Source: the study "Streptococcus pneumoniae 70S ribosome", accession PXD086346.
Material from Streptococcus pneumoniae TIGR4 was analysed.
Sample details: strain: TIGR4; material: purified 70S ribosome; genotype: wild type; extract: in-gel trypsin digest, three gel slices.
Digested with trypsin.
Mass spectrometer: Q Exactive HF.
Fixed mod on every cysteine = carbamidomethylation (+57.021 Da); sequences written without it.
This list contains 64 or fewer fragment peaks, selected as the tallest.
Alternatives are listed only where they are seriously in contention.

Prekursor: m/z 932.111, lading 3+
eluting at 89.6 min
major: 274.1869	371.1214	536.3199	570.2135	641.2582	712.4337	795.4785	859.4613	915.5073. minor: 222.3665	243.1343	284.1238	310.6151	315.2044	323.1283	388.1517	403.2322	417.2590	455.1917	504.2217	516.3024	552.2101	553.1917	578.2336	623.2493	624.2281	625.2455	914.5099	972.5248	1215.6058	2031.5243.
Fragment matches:
712.4337	y6
570.2135	b6-H2O
641.2582	b7-H2O
859.4613	y7
274.1869	y2
403.2322	y3
284.1238	b3-H2O
243.1343	internal LE
455.1917	b5-H2O
Ranked matches:
#1 EATGNDALEVFETAMENIM[Oxidation]PVLEVR (60%)
#2 something unlisted (40%)
Observed mass: 2793.311 Da